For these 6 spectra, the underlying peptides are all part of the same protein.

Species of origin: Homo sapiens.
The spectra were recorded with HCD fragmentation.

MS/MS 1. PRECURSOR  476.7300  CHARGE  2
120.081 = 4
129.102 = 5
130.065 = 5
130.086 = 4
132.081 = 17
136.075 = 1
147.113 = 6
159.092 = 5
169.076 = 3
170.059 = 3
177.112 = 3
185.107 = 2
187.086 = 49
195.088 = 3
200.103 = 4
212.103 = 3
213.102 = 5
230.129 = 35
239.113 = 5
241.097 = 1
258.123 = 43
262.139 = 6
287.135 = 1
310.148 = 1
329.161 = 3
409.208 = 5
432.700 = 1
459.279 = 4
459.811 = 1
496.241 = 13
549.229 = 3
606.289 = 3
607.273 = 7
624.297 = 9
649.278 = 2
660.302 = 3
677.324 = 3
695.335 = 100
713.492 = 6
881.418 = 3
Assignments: 147.11 -> y1 +K, 262.14 -> y2 +D, 409.21 -> y3 +F, 496.24 -> y4 +S, 624.30 -> y5 +Q, 695.34 -> y6 +A, 881.42 -> y7 +W, 258.12 -> b2 +AW, 329.16 -> b3 +A, 129.10 -> y1-H2O, 130.09 -> y1-NH3, 606.29 -> y5-H2O, 607.27 -> y5-NH3, 677.32 -> y6-H2O, 432.70 -> y7-NH3++, 230.13 -> a2, 200.10 -> int(AQ), 287.14 -> int(AQS), 120.08 -> imm. F, 159.09 -> imm. W
Best match: AWAQSFDK (prob. 0.99)

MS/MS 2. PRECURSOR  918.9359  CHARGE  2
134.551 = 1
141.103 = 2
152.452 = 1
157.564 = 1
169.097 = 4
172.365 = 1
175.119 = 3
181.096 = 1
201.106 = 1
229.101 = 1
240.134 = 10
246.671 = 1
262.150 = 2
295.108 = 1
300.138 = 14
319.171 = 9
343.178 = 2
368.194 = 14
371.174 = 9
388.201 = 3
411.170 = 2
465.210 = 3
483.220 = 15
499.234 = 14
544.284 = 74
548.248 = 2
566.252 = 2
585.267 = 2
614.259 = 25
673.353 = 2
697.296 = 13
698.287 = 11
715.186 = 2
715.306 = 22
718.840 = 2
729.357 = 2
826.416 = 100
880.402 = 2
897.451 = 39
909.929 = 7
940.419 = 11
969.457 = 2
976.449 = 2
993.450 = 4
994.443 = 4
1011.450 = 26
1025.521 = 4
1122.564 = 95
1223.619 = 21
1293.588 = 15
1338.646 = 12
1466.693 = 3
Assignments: 175.12 -> y1 +R, 262.15 -> y2 +S, 319.17 -> y3 +G, 544.28 -> y6 +PGA, 729.36 -> y8 +GQ, 826.42 -> y9 +P, 897.45 -> y10 +A, 1025.52 -> y12 +GA, 1122.56 -> y13 +P, 1223.62 -> y14 +T, 1338.65 -> y15 +D, 1466.69 -> y16 +Q, 229.10 -> b2 +MP, 300.14 -> b3 +A, 371.17 -> b4 +A, 499.23 -> b5 +Q, 614.26 -> b6 +D, 715.31 -> b7 +T, 940.42 -> b10 +PGA, 1011.45 -> b11 +A, 1293.59 -> b14 +PGQ, 697.30 -> b7-H2O, 698.29 -> b7-NH3, 993.45 -> b11-H2O, 201.11 -> a2, 343.18 -> a4, 909.93 -> prec-H2O++, 141.10 -> int(PA-CO), 169.10 -> int(PA), 240.13 -> int(PAA), 368.19 -> int(PAAQ), 483.22 -> int(PAAQD)
Best match: MPAAQDTPGAAPGQPGAGSR (prob. 0.98)

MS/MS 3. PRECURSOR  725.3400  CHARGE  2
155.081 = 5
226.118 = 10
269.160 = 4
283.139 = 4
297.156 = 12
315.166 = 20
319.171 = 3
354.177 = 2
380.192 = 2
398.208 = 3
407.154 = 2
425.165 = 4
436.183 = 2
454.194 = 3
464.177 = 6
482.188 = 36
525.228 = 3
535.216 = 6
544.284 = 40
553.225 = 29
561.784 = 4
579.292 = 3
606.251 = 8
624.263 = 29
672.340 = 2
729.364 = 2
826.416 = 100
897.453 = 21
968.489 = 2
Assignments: 319.17 -> y3 +GSR, 544.28 -> y6 +PGA, 672.34 -> y7 +Q, 729.36 -> y8 +G, 826.42 -> y9 +P, 897.45 -> y10 +A, 968.49 -> y11 +A, 561.78 -> y13++ +PG, 425.17 -> b4, 482.19 -> b5 +G, 553.23 -> b6 +A, 624.26 -> b7 +A, 407.15 -> b4-H2O, 464.18 -> b5-H2O, 535.22 -> b6-H2O, 606.25 -> b7-H2O, 454.19 -> a5, 525.23 -> a6, 155.08 -> int(PG), 226.12 -> int(QP), 283.14 -> int(PGQ), 297.16 -> int(PGAA), 354.18 -> int(APGQ), 380.19 -> int(PGQP)
Best match: (-17.03)-QDTPGAAPGQPGAGSR (prob. 0.99)

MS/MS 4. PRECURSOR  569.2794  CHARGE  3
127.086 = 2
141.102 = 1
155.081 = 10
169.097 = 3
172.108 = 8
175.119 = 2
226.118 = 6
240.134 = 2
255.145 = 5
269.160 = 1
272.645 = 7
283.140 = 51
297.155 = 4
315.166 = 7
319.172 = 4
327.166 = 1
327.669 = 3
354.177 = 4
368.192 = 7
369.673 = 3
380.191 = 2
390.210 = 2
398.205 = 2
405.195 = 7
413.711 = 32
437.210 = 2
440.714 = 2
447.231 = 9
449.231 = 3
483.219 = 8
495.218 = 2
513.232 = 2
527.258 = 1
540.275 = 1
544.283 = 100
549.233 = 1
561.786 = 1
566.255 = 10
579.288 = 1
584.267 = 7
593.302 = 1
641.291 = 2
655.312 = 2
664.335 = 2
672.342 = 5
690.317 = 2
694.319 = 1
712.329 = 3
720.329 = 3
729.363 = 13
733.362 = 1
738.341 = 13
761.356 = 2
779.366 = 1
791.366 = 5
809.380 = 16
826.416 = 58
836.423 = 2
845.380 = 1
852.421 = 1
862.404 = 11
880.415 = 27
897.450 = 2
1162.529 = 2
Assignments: 175.12 -> y1 +R, 319.17 -> y3 +GS, 390.21 -> y4 +A, 447.23 -> y5 +G, 544.28 -> y6 +P, 272.65 -> y6++, 672.34 -> y7 +Q, 729.36 -> y8 +G, 826.42 -> y9 +P, 413.71 -> y9++, 897.45 -> y10 +A, 449.23 -> y10++, 561.79 -> y13++ +PGA, 169.10 -> b2 +PA, 240.13 -> b3 +A, 368.19 -> b4 +Q, 483.22 -> b5 +D, 584.27 -> b6 +T, 738.34 -> b8 +PG, 809.38 -> b9 +A, 880.42 -> b10 +A, 527.26 -> y6-NH3, 655.31 -> y7-NH3, 327.67 -> y7-H2O++, 405.20 -> y9-NH3++, 440.71 -> y10-NH3++, 566.26 -> b6-H2O, 720.33 -> b8-H2O, 791.37 -> b9-H2O, 862.40 -> b10-H2O, 141.10 -> a2, 852.42 -> a10, 127.09 -> int(PG-CO), 155.08 -> int(PG), 226.12 -> int(QP), 283.14 -> int(PGQ), 297.16 -> int(PGAA), 327.17 -> int(TPGA), 354.18 -> int(APGQ), 380.19 -> int(PGQP)
Best match: PAAQDTPGAAPGQPGAGSR (prob. 0.99)

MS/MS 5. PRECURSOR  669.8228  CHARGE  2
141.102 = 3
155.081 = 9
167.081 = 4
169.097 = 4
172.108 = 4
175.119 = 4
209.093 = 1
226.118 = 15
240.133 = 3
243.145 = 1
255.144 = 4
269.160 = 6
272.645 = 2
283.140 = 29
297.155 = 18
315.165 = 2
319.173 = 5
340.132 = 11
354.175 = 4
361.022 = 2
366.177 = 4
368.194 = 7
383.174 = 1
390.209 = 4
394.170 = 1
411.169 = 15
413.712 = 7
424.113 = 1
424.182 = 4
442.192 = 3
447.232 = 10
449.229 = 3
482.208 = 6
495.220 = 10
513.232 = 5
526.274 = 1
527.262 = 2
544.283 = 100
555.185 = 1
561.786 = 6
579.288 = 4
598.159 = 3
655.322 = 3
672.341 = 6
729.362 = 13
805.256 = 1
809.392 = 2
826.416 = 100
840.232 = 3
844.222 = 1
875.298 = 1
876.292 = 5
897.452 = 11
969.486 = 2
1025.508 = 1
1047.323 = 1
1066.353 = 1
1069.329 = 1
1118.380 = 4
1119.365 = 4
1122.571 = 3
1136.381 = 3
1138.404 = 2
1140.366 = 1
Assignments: 175.12 -> y1 +R, 319.17 -> y3 +GS, 390.21 -> y4 +A, 447.23 -> y5 +G, 544.28 -> y6 +P, 672.34 -> y7 +Q, 729.36 -> y8 +G, 826.42 -> y9 +P, 413.71 -> y9++, 897.45 -> y10 +A, 449.23 -> y10++, 1025.51 -> y12 +GA, 1122.57 -> y13 +P, 561.79 -> y13++, 442.19 -> b5, 513.23 -> b6 +A, 526.27 -> y6-H2O, 527.26 -> y6-NH3, 655.32 -> y7-NH3, 809.39 -> y9-NH3, 424.18 -> b5-H2O, 495.22 -> b6-H2O, 141.10 -> int(AP-CO), 155.08 -> int(PG), 169.10 -> int(AP), 226.12 -> int(QP), 240.13 -> int(AAP), 283.14 -> int(PGQ), 297.16 -> int(PGAA), 354.18 -> int(APGQ)
Best match: DTPGAAPGQPGAGSR (prob. 0.99)

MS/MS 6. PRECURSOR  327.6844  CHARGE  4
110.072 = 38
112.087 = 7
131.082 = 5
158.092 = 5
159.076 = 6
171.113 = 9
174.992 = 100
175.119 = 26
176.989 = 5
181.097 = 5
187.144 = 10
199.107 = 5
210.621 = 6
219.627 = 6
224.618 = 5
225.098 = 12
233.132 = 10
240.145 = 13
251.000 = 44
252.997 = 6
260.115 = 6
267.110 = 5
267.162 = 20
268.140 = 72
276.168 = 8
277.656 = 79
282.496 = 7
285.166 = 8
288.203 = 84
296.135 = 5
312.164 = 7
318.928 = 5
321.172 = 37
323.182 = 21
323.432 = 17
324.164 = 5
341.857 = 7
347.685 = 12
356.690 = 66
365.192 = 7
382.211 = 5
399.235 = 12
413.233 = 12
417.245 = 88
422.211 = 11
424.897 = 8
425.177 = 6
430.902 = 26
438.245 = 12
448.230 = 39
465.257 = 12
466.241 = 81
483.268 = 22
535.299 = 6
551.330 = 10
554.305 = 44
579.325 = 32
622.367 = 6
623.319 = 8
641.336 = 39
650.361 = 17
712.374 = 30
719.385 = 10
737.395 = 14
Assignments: 175.12 -> y1 +R, 288.20 -> y2 +L, 417.25 -> y3 +E, 554.31 -> y4 +H, 277.66 -> y4++, 641.34 -> y5 +S, 321.17 -> y5++, 712.37 -> y6 +A, 356.69 -> y6++, 413.23 -> y7++ +I, 341.86 -> y9+++ +PT, 285.17 -> b2 +QR, 483.27 -> b4 +PT, 158.09 -> y1-NH3, 399.24 -> y3-H2O, 623.32 -> y5-H2O, 312.16 -> y5-H2O++, 347.69 -> y6-H2O++, 268.14 -> b2-NH3, 365.19 -> b3-NH3, 465.26 -> b4-H2O, 466.24 -> b4-NH3, 233.13 -> b4-H2O++, 579.33 -> b5-NH3, 650.36 -> b6-NH3, 737.40 -> b7-NH3, 323.18 -> prec-H2O++++, 323.43 -> prec-NH3++++, 131.08 -> int(AS-CO), 159.08 -> int(AS), 171.11 -> int(PT-CO), 181.10 -> int(PT-H2O), 199.11 -> int(PT), 225.10 -> int(SH), 267.11 -> int(HE), 296.14 -> int(ASH), 425.18 -> int(ASHE), 110.07 -> imm. H, 112.09 -> imm. R-NH3
Best match: QRPTIASHELR (prob. 0.99)

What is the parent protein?
Regulator of G-protein signaling 20 (RGS20, O76081).

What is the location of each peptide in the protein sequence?
MPAAQDTPGAAPGQPGAGSR (184-203), PAAQDTPGAAPGQPGAGSR (185-203), QDTPGAAPGQPGAGSR (188-203), DTPGAAPGQPGAGSR (189-203), QRPTIASHELR (229-239), AWAQSFDK (258-265).

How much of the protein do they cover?
That is 39 of 388 residues, so 10%.